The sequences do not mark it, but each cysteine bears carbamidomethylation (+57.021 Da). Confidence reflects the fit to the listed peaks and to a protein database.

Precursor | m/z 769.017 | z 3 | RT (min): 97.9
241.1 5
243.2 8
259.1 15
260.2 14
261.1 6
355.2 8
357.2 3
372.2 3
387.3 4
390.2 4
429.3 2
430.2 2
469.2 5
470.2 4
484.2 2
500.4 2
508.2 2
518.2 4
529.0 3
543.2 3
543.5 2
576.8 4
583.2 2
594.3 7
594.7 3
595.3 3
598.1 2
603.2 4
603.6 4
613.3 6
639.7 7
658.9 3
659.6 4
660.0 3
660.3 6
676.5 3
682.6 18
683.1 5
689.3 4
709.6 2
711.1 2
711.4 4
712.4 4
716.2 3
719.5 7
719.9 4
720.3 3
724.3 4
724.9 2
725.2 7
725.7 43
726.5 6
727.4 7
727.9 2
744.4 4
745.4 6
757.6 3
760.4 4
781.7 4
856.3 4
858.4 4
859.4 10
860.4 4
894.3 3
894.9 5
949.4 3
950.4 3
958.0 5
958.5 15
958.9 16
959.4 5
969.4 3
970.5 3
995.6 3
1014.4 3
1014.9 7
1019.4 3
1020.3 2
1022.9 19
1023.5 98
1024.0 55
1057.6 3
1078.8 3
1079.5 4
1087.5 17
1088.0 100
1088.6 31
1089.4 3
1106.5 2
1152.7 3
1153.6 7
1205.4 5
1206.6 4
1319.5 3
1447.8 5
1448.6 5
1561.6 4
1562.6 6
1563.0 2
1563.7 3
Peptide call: VCPATCGICSVLENPEKEEL
Match probability: 99%
Modified residues: only the fixed ones
Formula: C95H157N25O35S3
Theoretical neutral mass: 2304.0436 Da
Matched intensity: 19%
Backbone bonds with an ion: 12 of 19
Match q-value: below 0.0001
Protein: ShKT domain-containing protein (AB1Y20_021175, A0AB34JKS4)
Location: 242-261
Observed mass: 2304.029 Da
Order taken from the database: V1-P3, A4-C6, G7-I8, L12-E13, P15-E16
Explained peaks:
ion	m/z
y2-H2O	243.2
b3	357.2
y3-H2O	372.2
y3	390.2
y4	518.2
b6	689.3
y6	744.4
y7	858.4
b8	859.4
b8 13C	860.4
b17²⁺	958.5
b9	1019.4
b9 13C	1020.3
b18²⁺	1022.9
b19²⁺	1087.5
b10-H2O	1088.6
b10-H2O 13C	1089.4
b10	1106.5
b11	1205.4
b14	1561.6

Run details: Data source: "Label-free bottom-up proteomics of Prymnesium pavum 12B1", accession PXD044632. Species of origin: Prymnesium parvum. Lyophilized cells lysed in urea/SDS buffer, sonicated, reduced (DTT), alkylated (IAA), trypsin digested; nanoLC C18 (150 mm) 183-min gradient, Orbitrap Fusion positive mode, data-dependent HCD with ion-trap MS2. The sample: strain: 12B1; material: lyophilized cell pellet; extract: tryptic peptides (urea/SDS lysate). The peptides result from digestion with trypsin. Spectra from Orbitrap Fusion, fragmentation method CID. MS2 resolution: low (0.5 m/z tolerance).